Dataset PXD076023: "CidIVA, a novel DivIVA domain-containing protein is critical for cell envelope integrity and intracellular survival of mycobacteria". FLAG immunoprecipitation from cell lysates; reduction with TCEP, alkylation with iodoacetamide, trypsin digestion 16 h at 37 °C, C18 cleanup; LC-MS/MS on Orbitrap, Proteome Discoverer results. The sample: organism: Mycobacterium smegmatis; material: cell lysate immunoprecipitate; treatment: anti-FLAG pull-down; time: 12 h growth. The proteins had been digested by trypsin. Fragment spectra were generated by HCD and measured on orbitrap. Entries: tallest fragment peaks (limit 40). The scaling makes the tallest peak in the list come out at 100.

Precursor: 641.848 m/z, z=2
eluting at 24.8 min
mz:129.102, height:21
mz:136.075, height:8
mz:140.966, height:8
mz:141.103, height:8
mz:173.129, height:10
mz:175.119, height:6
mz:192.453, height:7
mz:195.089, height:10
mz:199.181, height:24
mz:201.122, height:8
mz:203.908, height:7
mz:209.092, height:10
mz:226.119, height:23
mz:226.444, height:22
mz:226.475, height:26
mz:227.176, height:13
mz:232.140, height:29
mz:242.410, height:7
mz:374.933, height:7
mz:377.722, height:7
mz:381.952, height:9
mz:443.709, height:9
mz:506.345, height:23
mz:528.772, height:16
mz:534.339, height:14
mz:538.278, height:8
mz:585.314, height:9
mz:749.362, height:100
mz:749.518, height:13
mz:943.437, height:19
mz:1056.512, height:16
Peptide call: LLLGHPAYADGR, 99%
Formula: C58H91N17O16
Bonds covered: 7 of 11
Neutral mass: 1281.681 Da
Order not shown by the fragments: P6-D10
Interpreted peaks: 136.075 [imm. Y], 175.119 [y_1], 195.089 [internal-GH], 199.181 [a_2], 227.176 [b_2], 232.140 [y_2], 443.709 [y_8^2], 506.345 [a_5], 528.772 [y_10^2], 534.339 [b_5], 585.314 [y_11^2], 749.362 [y_7], 943.437 [y_9], 1056.512 [y_10]